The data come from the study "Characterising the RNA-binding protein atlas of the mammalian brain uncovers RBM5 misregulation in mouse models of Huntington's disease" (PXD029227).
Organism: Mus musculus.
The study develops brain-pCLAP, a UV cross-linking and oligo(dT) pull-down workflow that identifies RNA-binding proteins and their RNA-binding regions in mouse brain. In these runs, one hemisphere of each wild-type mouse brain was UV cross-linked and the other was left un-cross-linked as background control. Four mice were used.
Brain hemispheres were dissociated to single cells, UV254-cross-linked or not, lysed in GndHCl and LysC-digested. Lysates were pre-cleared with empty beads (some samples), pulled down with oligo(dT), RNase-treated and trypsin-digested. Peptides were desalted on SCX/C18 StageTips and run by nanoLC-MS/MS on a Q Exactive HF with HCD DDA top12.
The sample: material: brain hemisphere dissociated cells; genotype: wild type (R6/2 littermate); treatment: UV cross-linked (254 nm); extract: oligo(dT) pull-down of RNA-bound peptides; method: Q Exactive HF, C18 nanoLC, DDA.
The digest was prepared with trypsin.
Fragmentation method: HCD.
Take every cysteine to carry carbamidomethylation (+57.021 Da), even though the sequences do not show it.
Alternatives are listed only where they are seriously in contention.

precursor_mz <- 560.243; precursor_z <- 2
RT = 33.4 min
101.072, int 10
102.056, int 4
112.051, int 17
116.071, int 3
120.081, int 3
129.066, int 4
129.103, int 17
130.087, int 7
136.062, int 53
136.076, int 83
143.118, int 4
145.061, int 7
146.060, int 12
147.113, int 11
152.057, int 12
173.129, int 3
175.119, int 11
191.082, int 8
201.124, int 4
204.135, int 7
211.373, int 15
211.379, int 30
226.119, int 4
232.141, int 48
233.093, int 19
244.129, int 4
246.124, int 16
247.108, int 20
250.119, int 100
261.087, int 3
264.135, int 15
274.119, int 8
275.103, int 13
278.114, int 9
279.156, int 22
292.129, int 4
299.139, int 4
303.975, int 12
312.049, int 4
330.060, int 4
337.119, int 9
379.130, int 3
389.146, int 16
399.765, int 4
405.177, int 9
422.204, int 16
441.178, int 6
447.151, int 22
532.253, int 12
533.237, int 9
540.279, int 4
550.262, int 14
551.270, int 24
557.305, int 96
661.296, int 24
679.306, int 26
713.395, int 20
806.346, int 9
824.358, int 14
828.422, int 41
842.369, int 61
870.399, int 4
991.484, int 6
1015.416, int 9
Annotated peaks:
147.113 y1
204.135 y2
422.204 y3
550.262 y4
679.306 y5
842.369 y6
278.114 b2
441.178 b3
129.103 y1-H2O
130.087 y1-NH3
405.177 y3-NH3
532.253 y4-H2O
533.237 y4-NH3
661.296 y5-H2O
824.358 y6-H2O
261.087 b2-NH3
250.119 a2
101.072 imm. Q
102.056 imm. E
136.076 imm. Y
Sequence: NYYEQW[Dioxidation]GK
ID confidence: probable, 90%
Lower-ranked matches: none in contention
Modifications: dioxidation on W6
Molecular formula: C51H66N12O17
Explained intensity: 40%
Neutral mass: 1118.471 Da